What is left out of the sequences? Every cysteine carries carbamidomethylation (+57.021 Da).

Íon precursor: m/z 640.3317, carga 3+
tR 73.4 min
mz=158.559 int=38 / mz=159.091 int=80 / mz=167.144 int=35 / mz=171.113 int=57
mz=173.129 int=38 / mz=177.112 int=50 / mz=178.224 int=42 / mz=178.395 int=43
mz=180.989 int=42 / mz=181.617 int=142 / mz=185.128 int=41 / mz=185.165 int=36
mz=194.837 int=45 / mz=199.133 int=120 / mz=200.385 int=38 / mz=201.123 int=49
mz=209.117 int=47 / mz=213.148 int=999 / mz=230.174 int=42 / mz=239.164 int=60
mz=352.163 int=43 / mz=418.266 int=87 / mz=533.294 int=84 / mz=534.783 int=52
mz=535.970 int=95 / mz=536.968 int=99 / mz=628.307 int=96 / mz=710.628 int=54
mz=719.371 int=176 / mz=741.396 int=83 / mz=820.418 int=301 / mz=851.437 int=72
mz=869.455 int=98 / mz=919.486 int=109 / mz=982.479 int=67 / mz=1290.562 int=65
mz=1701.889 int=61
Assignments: y4 at 418.266, y5 +D at 533.294, y6 +W at 719.371, y7 +T at 820.418, y8 +V at 919.486, b6 at 628.307, b7 +I at 741.396, b9 +AG at 869.455, y4-NH3(2+) at 201.123, b9-H2O at 851.437, b10-H2O at 982.479, a2 at 171.113, immonium W at 159.091
Top candidate: TPGQMLIAGMVTWDLTGK
Certainty: fairly confident
PTMs: none
Elemental formula: C85H139N21O25S2
Mass error: +2.1 ppm
Explained intensity: 37%
Backbone bonds with an ion: 8 of 17
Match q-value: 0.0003
Protein: CG9135 protein (Dmel\CG9135, Q9VMI5)
Location: 75-92
Taxon: Drosophila melanogaster
Precursor neutral mass: 1917.973 Da
Residues whose order the peaks leave open: T1-L6, A8-G9, L15-K18

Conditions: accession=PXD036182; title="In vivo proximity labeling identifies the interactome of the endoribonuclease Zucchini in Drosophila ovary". In terms of species, the sample is from Drosophila melanogaster. Sample details: material: ovary; extract: streptavidin-enriched biotinylated peptides. The protein sample was treated with trypsin for digestion. Tandem mass spectra were obtained on Orbitrap Eclipse by means of HCD fragmentation.